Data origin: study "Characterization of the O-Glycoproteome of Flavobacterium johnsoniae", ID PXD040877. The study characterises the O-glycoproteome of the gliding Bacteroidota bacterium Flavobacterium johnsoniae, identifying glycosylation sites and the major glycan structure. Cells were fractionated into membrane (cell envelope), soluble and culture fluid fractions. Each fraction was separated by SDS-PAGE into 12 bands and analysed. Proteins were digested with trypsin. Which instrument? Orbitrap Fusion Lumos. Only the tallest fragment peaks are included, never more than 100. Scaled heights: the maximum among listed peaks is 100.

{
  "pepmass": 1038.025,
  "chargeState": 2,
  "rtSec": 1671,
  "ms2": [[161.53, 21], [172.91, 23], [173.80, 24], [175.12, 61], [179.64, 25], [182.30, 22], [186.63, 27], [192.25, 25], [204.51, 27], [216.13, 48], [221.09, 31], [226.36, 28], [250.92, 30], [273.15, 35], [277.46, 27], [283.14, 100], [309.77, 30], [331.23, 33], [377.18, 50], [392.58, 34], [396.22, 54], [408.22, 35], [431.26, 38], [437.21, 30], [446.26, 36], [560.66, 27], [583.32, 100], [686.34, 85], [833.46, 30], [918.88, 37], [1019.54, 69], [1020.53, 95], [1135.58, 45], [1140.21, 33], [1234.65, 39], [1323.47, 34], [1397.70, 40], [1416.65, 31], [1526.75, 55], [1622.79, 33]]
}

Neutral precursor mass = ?
Result 2074.035 Da; calc: (m/z − 1.00728) × 2.

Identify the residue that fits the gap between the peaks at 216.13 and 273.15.
The residue mass of glycine (G) is 57.02, which matches the gap of 57.02.

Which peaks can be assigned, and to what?
216.13 -> b2, 273.15 -> b3, 331.23 -> y3, 377.18 -> int. YVN, 437.21 -> int. HDLA, 446.26 -> y4, 583.32 -> y5, 833.46 -> y7, 1135.58 -> y10, 1234.65 -> y11, 1397.70 -> y12, 1526.75 -> y13

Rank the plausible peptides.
{"SKGYLEYVNTSHIHDLAK": "99%"}

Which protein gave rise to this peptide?
Quinol:cytochrome C oxidoreductase (Fjoh_1639, A5FJE2), residues 303 to 320.

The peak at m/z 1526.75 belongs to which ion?
The signal at m/z 1526.75 is annotated y13: the last 13 residues (EYVNTSHIHDLAK), charge 1+.

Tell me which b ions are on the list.
b2 and b3.